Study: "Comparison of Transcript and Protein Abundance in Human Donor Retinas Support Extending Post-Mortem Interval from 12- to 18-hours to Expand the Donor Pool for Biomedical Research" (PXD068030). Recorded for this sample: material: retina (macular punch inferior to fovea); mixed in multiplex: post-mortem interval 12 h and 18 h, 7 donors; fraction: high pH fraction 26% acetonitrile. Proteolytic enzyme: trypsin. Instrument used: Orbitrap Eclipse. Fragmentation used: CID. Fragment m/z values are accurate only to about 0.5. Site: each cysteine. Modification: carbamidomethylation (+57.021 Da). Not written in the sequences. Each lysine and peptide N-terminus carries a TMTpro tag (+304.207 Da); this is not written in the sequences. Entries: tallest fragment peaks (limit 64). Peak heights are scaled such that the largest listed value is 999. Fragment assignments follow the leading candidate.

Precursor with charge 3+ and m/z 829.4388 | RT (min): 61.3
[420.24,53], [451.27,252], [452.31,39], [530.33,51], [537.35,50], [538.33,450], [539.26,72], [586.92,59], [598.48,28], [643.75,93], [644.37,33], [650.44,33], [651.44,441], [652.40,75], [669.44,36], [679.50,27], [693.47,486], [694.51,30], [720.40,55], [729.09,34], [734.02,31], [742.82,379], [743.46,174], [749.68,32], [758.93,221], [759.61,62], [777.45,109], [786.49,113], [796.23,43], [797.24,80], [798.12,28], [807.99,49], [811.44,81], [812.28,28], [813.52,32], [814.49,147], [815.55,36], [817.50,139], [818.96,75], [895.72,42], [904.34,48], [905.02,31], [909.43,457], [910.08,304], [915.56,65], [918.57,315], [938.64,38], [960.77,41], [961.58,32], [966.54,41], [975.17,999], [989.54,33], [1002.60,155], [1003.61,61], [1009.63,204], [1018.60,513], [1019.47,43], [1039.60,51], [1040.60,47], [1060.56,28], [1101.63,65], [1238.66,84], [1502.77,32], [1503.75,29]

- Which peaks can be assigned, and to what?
  y1 at 451.27; y1 isotope at 452.31; b7++ at 530.33; y2 at 538.33; b8++ at 586.92; b9++ at 643.75; b3 at 644.37; y3 at 651.44; y3 isotope at 652.40; b10++ at 693.47; b11++ at 742.82; b12-H2O++ at 777.45; b12++ at 786.49; y4 at 814.49; y4 isotope at 815.55; b14-H2O++ at 909.43; y5 at 915.56; b14++ at 918.57; b15++ at 975.17; y6 at 1002.60; y6 isotope at 1003.61; b16-H2O++ at 1009.63; b16++ at 1018.60; y7 at 1101.63

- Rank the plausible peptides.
  HDSGDQDINVVSTYISK, probability 99%

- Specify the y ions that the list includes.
  y1, y2, y3, y4, y5, y6 and y7.

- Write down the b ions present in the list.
  b3, b7, b8, b9, b10, b11, b12, b14, b15 and b16.